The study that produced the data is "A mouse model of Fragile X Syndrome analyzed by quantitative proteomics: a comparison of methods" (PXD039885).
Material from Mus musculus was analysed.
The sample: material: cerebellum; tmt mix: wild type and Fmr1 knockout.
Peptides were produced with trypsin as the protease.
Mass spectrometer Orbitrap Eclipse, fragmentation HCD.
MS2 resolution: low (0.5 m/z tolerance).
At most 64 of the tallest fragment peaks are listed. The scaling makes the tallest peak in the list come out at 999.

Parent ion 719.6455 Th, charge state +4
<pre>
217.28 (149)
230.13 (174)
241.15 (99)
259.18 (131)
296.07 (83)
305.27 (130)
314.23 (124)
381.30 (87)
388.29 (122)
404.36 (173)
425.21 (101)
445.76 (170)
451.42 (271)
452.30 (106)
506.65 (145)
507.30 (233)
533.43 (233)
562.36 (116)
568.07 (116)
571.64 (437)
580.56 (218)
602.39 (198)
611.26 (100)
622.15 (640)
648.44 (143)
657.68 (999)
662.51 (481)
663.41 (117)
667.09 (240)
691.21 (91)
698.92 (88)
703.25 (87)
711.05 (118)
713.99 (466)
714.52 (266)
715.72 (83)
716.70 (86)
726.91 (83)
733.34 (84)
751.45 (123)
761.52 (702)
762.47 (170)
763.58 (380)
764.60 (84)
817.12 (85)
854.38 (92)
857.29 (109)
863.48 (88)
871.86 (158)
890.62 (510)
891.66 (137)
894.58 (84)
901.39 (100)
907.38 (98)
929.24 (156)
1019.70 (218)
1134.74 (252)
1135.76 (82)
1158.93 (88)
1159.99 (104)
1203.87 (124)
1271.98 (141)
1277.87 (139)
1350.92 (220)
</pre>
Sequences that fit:
1) [TMTpro]-VEEVEEDSEVLATEK[TMTpro]EK[TMTpro]	99%
Modifications: a TMTpro tag on the N-terminus, a TMTpro tag on K15 and a TMTpro tag on K17
Elemental formula: C106[13C]21H210N22[15N]6O45
Monoisotopic mass: 2874.5531 Da
Precursor error: -0.1 ppm
Intensity explained: 61%
Backbone bonds with an ion: 14 of 16
Source protein: A-kinase anchor protein 12 (Akap12, Q9WTQ5)
Protein positions: 1052-1068
Measured neutral mass: 2874.553 Da
Residues whose order the peaks leave open: S8-E9, E14-K15
Peaks accounted for:
ion	m/z
b1	404.36
y1	451.42
y1 isotope	452.30
b2	533.43
y4++	571.64
y2	580.56
b8-H2O++	602.39
y5++	622.15
y6++	657.68
b3	662.51
b3 isotope	663.41
b9-H2O++	667.09
y7++	713.99
b10-H2O++	716.70
b4	761.52
b4 isotope	762.47
y8++	763.58
y10++	871.86
b5	890.62
b5 isotope	891.66
y11++	929.24
b6	1019.70
b7	1134.74
b7 isotope	1135.76